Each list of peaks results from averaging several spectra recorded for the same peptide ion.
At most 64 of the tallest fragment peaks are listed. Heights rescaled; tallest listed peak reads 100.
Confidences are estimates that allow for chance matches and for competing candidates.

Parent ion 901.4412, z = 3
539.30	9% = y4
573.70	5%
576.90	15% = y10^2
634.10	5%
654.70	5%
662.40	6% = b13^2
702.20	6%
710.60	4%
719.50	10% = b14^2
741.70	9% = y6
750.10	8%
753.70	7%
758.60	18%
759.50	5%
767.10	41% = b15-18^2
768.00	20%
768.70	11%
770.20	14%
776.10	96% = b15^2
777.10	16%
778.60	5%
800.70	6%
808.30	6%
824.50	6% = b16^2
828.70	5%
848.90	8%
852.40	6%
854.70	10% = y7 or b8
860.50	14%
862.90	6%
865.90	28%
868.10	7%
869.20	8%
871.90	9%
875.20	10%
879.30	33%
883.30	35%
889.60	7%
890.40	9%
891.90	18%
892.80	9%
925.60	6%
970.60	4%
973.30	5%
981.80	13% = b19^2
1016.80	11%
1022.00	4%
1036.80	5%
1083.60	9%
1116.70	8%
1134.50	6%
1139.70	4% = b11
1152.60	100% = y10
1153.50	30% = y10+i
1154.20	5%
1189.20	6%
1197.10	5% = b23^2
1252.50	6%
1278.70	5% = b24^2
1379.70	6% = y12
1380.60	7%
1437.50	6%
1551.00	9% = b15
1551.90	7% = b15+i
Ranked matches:
  NALHSM[+15.9949]PSPTSLANLPSNLSDTQYK - 99%
Mods: oxidation on M6; Calculated monoisotopic mass: 2701.3017 Da; Bonds covered: 9 of 24; Protein's organism: Schizosaccharomyces pombe

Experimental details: The sample derives from Schizosaccharomyces pombe. Dissociation method: CID. Low-resolution MS/MS; allow 0.5 m/z on fragment masses.